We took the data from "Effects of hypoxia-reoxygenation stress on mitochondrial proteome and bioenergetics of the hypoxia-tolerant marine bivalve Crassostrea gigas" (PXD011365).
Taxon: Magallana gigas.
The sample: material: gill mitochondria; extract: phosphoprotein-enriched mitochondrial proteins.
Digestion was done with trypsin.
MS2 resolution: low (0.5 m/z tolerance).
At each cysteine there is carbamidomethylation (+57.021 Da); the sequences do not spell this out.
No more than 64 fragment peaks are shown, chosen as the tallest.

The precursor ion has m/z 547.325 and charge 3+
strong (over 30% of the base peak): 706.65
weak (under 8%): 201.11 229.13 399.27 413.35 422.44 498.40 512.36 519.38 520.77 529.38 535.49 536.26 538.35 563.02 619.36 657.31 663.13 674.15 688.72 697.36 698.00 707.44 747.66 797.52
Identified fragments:
ion	m/z
a(2)	201.11
b(2)	229.13
y(10)^2+	563.02
y(12)^2+	663.13
y(13)-H2O^2+	697.36
y(13)^2+	706.65
Candidate peptides:
1. DISSLSVLTHLLTLK 99%
PTMs: none
Chemical formula: C74H130N18O23
Calculated monoisotopic mass: 1638.9556 Da
Share of listed intensity explained: 77%
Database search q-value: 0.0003